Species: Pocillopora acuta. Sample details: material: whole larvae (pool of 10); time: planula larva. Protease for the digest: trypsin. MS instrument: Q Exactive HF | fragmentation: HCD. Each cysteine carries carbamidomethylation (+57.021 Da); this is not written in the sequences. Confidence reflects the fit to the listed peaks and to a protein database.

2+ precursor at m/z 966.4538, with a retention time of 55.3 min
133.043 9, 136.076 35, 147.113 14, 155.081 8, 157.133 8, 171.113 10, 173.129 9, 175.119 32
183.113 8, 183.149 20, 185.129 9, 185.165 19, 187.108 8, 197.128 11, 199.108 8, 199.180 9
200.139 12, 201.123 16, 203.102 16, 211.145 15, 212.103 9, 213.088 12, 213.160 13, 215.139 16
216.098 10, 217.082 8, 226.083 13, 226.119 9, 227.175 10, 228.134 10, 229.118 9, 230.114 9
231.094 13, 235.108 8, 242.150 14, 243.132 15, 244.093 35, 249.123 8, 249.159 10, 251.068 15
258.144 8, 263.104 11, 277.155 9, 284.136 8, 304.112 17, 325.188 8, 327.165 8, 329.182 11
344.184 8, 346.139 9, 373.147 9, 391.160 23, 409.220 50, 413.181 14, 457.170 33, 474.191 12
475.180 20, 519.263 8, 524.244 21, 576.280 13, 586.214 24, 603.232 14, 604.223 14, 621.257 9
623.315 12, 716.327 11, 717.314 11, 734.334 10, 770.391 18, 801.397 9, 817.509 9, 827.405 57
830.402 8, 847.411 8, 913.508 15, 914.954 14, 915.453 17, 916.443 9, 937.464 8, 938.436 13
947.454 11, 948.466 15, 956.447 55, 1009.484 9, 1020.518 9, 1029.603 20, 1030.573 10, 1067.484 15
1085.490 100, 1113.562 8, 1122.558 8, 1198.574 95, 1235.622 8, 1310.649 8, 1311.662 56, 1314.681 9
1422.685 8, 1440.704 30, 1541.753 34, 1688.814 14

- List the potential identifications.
  QDFTELLEEGFVDSFR (prob. 99%)

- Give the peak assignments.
  175.119 = y1, 409.220 = y3, 524.244 = y4, 623.315 = y5, 770.391 = y6, 827.405 = y7, 956.447 = y8, 1085.490 = y9, 1198.574 = y10, 1311.662 = y11, 1440.704 = y12, 1541.753 = y13, 1688.814 = y14, 244.093 = b2, 391.160 = b3, 621.257 = b5, 734.334 = b6, 847.411 = b7, 938.436 = y8-H2O, 1067.484 = y9-H2O, 1422.685 = y12-H2O, 226.083 = b2-H2O, 373.147 = b3-H2O, 475.180 = b4-NH3, 604.223 = b5-NH3, 716.327 = b6-H2O, 717.314 = b6-NH3, 830.402 = b7-NH3, 216.098 = a2, 199.180 = int. LL-CO, 215.139 = int. EL-CO, 227.175 = int. LL, 235.108 = int. SF, 243.132 = int. EL, 249.123 = int. FT, 263.104 = int. DF, 344.184 = int. TEL

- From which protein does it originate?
  DNA repair nuclease/redox regulator APEX1 (pdam_00021370, A0A3M6UGN3, Pocillopora damicornis), residues 242 to 257 (other genes whose proteins hold it: 1).

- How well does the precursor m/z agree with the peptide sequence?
  Error -0.9 ppm vs. calculated m/z 966.4547.

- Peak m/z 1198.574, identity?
  The ion observed at m/z 1198.574 is y10. It represents the last 10 residues (LEEGFVDSFR), charge 1+.

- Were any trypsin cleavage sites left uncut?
  Missed cleavages: none.